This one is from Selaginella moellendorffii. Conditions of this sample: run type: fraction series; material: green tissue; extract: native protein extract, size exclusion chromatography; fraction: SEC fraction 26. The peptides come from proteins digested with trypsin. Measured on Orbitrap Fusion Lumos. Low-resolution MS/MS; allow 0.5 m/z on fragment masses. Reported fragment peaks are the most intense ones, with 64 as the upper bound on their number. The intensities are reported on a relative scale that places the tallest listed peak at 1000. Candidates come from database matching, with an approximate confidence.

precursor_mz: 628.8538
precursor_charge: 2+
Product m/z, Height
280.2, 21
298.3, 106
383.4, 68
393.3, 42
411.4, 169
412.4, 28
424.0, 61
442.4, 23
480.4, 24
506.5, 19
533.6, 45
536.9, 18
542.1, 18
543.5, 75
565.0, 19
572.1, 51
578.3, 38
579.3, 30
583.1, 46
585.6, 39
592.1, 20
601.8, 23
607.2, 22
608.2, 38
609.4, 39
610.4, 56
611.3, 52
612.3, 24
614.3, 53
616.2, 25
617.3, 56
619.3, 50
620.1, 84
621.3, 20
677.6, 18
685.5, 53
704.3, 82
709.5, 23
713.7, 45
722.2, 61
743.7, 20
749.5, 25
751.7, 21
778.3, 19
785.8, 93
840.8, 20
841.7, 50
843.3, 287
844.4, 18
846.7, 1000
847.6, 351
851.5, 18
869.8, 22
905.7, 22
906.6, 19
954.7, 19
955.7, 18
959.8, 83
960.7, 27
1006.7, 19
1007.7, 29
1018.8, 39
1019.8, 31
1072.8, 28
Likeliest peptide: SPLLPQDAFLR (confident, 99%)
Modified residues: none
Elemental formula: C58H93N15O16
Monoisotopic mass: 1255.6925 Da
Error: +0.5 ppm
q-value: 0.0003
Observed mass: 1255.693 Da
Order taken from the database: S1-P2, Q6-D7, A8-R11
What each peak is: y6 at 749.5, y7 at 846.7, y8 at 959.8, y9 at 1072.8, b3 at 298.3, b4 at 411.4, b7 at 751.7, b3-H2O at 280.2, b4-H2O at 393.3, a4 at 383.4, p-H2O^2 at 620.1, b4 iso1 at 412.4, y7 iso1 at 847.6, y8 iso1 at 960.7